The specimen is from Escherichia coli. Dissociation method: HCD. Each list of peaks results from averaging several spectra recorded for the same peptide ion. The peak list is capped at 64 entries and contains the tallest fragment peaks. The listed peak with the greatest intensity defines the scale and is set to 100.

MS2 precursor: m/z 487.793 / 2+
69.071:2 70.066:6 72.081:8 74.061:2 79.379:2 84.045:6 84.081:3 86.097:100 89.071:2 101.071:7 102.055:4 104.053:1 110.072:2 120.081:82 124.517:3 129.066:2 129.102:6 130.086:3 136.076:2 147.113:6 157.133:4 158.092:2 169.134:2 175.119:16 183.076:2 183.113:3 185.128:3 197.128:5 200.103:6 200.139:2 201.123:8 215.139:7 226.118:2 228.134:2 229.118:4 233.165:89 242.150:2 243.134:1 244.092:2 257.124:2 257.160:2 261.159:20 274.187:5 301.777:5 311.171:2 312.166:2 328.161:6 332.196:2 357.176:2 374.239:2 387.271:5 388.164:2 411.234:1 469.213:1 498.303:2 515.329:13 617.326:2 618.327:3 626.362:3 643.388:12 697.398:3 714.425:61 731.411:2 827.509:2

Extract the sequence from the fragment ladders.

At charge 2+, a precursor m/z of 487.793 gives a neutral mass of 973.571 Da.

y ions in order from the C-terminus, measured from water plus a proton (19.018):
y1 175.119: +156.101 = R
y2 274.187: +99.068 = V
y3 387.271: +113.084 = L/I
y4 515.329: +128.058 = Q
y5 643.388: +128.059 = Q
y6 714.425: +71.037 = A
y7 827.509: +113.084 = L/I
Subtract the last y ion from the whole peptide (MH+): 147.07 = F

b ladder from the N-terminus, baseline proton = 1.007:
b2 261.159: +260.152 = maybe F + L/I; order not shown
b3 332.196: +71.037 = A

FIAQQIVR, calculated mass 973.571 Da, is the peptide that was matched. The mass differences alone cannot distinguish L from I.

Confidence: near certain, 99%
Matched peaks: 72.081 = immonium V, 84.045 = immonium Q-NH3, 86.097 = immonium L/I, 101.071 = immonium Q, 120.081 = immonium F, 157.133 = int(IA-CO), 158.092 = y1-NH3, 175.119 = y1, 185.128 = int(IA), 200.103 = int(AQ), 233.165 = a2, 242.150 = int(QI), 257.124 = int(QQ), 257.160 = y2-NH3, 261.159 = b2, 274.187 = y2, 328.161 = int(AQQ), 332.196 = b3, 387.271 = y3, 498.303 = y4-NH3, 515.329 = y4, 626.362 = y5-NH3, 643.388 = y5, 697.398 = y6-NH3, 714.425 = y6, 827.509 = y7